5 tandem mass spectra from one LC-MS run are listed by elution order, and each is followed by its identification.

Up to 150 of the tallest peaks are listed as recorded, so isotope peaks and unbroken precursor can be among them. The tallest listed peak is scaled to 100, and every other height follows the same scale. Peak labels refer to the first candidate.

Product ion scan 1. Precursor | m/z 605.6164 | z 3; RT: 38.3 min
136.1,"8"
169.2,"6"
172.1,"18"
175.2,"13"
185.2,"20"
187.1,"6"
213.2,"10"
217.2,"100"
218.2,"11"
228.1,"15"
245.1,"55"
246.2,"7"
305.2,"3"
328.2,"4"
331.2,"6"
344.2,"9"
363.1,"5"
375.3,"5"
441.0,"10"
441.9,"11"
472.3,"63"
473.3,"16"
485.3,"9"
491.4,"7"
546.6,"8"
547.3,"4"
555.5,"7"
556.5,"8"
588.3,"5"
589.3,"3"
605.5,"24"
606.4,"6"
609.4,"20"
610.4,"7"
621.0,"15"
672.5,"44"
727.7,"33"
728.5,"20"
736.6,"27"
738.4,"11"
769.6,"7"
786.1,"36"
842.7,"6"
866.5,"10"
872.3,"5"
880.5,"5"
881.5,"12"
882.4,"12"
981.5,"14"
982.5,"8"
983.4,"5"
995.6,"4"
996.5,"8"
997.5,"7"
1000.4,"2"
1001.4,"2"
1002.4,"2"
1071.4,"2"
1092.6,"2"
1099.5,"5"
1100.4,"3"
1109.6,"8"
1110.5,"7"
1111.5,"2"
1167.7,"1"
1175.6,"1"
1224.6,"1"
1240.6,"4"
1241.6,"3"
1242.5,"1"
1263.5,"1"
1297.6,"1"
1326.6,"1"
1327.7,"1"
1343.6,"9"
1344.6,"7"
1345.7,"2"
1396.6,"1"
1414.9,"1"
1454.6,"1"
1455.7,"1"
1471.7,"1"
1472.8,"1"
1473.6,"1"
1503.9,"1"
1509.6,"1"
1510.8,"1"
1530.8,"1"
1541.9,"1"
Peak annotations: 217.2 = a2, 472.3 = y4 or b4, 245.1 = b2, 672.5 = y11++ or b11++, 786.1 = y13++, 736.6 = y12++, 609.4 = y5, 621.0 = y10++, 981.5 = y8, 175.2 = y1, 738.4 = y6, 866.5 = y7, 1343.6 = y11 or b11, 344.2 = b3, 982.5 = y8 M+1, 1109.6 = y9, 555.5 = y9++, 610.4 = y5 M+1, 842.7 = y14++, 375.3 = y3, 1240.6 = y10, 1241.6 = y10 M+1, 305.2 = y5++, 1092.6 = y9-NH3, 1471.7 = y12, 1472.8 = y12 M+1
Putative peptide: MLVQCMQDQEHPSIR (0.90)

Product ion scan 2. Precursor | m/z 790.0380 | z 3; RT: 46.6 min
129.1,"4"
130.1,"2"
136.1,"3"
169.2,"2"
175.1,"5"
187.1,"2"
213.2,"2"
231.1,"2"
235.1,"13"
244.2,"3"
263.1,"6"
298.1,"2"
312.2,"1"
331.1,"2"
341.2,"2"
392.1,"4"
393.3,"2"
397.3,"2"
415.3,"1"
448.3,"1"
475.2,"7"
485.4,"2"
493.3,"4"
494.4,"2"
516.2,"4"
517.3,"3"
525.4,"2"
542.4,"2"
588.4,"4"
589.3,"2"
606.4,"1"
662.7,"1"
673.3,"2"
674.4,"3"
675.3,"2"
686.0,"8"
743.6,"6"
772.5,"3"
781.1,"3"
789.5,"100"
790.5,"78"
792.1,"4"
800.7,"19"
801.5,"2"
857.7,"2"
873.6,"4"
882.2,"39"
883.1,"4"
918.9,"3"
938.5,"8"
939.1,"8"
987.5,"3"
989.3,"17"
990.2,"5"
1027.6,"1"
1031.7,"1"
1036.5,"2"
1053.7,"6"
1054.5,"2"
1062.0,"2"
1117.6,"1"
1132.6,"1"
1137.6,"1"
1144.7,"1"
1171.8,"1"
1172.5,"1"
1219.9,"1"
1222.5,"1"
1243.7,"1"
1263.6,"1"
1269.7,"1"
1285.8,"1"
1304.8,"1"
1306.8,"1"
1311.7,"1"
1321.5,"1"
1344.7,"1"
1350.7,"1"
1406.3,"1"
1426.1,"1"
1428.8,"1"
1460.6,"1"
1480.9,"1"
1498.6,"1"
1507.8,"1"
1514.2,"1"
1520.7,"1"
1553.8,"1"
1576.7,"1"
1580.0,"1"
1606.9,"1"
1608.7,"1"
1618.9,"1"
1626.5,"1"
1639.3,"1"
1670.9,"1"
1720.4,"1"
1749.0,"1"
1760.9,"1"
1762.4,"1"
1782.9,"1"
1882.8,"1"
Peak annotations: 882.2 = y16++, 800.7 = y15++, 989.3 = y18++, 235.1 = a2, 938.5 = y17++, 686.0 = y13++, 475.2 = b4-H2O, 263.1 = b2, 743.6 = y14++, 1053.7 = y19++, 392.1 = b3, 493.3 = b4, 129.1 = y1-H2O, 136.1 = imm Y, 772.5 = b14-H2O++, 244.2 = y2, 341.2 = y3, 494.4 = b4 M+1, 606.4 = b5
Putative peptide: DFETLYNDCTNASSRPGRPPK (0.90)

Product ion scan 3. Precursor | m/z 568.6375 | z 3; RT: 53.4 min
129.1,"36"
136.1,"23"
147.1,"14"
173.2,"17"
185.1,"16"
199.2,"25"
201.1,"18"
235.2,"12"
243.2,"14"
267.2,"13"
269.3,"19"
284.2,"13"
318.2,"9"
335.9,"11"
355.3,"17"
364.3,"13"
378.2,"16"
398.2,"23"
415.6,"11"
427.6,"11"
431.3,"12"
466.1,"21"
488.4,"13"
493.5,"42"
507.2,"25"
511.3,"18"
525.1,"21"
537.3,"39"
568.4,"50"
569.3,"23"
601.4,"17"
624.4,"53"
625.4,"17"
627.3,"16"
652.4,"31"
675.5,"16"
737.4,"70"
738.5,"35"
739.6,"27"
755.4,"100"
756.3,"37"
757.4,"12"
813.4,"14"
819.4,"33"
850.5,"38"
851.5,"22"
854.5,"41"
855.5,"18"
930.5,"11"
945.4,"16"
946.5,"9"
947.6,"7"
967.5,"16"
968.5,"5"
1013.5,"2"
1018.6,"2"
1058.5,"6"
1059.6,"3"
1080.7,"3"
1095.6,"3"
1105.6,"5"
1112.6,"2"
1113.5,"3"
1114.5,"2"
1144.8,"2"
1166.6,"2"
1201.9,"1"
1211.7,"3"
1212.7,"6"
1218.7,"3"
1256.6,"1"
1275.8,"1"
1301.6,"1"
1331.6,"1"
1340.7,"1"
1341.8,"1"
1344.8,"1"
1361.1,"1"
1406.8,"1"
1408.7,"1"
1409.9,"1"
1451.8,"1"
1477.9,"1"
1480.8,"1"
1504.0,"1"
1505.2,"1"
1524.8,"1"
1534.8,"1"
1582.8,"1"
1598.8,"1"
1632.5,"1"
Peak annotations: 755.4 = y6, 737.4 = b6, 624.4 = b5, 493.5 = y12+++ or b4, 854.5 = y7, 537.3 = y4, 850.5 = b7, 756.3 = y6 M+1, 129.1 = y1-H2O, 738.5 = b6 M+1, 652.4 = y5, 199.2 = a2, 136.1 = imm Y, 851.5 = b7 M+1, 269.3 = y4++, 855.5 = y7 M+1, 625.4 = b5 M+1, 967.5 = y8, 378.2 = y6++, 147.1 = y1, 364.3 = b3, 427.6 = y7++, 968.5 = y8 M+1, 1211.7 = y10, 1080.7 = y9, 1340.7 = y11, 1341.8 = y11 M+1
Putative peptide: LLHEMILVCDAYRK (0.90)

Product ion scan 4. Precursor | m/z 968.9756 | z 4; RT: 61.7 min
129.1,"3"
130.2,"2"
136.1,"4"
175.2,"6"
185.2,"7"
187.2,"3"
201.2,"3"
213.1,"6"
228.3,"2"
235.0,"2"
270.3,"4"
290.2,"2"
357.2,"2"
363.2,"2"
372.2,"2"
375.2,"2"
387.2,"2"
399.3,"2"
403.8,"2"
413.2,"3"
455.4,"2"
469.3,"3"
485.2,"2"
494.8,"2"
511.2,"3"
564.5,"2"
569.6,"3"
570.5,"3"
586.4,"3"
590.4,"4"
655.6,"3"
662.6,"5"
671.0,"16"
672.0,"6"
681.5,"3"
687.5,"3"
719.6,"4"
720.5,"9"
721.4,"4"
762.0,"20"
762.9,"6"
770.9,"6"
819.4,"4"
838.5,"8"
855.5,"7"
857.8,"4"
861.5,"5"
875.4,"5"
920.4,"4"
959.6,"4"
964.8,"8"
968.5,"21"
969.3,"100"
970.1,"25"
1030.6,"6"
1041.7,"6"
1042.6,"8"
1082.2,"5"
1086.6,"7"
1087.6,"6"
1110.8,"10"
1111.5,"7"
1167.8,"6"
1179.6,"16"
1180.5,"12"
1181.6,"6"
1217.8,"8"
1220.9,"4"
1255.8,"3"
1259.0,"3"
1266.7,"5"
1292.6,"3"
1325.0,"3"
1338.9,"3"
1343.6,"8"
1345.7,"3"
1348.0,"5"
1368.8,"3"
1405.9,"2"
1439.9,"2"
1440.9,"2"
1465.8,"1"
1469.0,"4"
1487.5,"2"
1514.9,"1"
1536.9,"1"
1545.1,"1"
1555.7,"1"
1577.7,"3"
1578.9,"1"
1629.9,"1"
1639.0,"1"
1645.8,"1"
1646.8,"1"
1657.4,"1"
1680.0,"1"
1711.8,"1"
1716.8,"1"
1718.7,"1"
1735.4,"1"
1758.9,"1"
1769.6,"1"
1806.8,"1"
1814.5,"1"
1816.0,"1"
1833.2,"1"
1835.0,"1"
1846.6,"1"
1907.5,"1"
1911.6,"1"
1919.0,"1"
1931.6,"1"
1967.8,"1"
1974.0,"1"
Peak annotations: 671.0 = b12++, 1179.6 = y10, 1180.5 = y10 M+1, 1110.8 = y20++, 720.5 = b13++ or b20+++, 1217.8 = y22++, 855.5 = y7, 185.2 = a2, 770.9 = b14++, 1030.6 = b19++, 213.1 = b2, 1348.0 = b25++, 1082.2 = y19++, 861.5 = b24+++, 1469.0 = y27++, 590.4 = y10++, 136.1 = imm Y, 129.1 = y1-H2O, 1292.6 = y11, 687.5 = b6, 469.3 = b8++, 1325.0 = y24++, 511.2 = y4, 413.2 = b7++, 1338.9 = b25-H2O++, 1577.7 = y14, 1405.9 = y12, 485.2 = y8++, 1440.9 = b13 M+1, 1439.9 = b13, 1578.9 = y14 M+1
Putative peptide: LVVHTHHISNSDVTIGYADVHGDLLPINNDDNFCK (0.90)

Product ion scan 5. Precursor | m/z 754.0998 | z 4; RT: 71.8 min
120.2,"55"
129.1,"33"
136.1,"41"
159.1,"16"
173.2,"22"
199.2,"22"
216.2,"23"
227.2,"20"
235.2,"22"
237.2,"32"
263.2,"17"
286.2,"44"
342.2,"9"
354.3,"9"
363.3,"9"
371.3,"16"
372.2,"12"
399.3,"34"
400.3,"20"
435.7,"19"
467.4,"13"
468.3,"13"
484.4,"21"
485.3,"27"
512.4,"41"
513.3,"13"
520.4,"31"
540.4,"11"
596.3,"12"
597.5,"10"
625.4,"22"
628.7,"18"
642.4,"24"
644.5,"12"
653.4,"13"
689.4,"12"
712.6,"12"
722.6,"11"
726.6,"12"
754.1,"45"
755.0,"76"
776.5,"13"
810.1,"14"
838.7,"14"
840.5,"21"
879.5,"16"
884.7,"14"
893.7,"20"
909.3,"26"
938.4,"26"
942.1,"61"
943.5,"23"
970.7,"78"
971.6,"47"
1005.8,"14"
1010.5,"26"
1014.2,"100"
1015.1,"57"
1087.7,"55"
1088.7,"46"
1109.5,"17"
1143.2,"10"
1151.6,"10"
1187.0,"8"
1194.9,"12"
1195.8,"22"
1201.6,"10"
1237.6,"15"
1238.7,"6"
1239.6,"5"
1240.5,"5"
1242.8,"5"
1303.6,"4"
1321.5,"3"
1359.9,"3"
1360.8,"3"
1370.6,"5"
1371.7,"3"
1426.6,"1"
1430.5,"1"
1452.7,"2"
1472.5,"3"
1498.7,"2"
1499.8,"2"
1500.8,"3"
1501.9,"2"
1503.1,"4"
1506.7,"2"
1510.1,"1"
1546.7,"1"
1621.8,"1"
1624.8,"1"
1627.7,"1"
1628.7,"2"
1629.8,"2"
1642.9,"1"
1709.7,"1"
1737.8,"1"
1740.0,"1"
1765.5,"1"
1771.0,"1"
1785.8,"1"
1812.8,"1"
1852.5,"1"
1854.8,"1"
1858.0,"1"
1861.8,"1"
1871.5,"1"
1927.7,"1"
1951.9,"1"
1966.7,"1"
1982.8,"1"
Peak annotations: 1014.2 = y18++, 970.7 = y17++, 942.1 = y16++, 120.2 = imm F, 1087.7 = y19++, 286.2 = b3, 136.1 = imm Y, 512.4 = y4 or b5, 399.3 = b4, 625.4 = b6, 484.4 = a5, 840.5 = b8, 893.7 = y15++, 628.7 = y16+++, 371.3 = a4, 1194.9 = y21++, 712.6 = b7, 596.3 = y15+++, 1151.6 = y20++, 1370.6 = y11, 1371.7 = y11 M+1, 1499.8 = y12 M+1, 1498.7 = y12, 1628.7 = y13 M+1, 1627.7 = y13, 1785.8 = y15
Putative peptide: LGDLLISQFSGPSAEQM[+15.9949]CKTYSEFCSR (0.90)

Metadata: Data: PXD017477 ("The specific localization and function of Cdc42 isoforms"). Species: Homo sapiens. Conditions of this sample: strain: HEK; material: cell lysate; extract: GFP-Trap immunoprecipitation, on-bead trypsin/LysC digest; time: 2 days after transfection. The protease here was trypsin. Instrument: Orbitrap Fusion (fragmentation by HCD). MS2 resolution: low (0.5 m/z tolerance).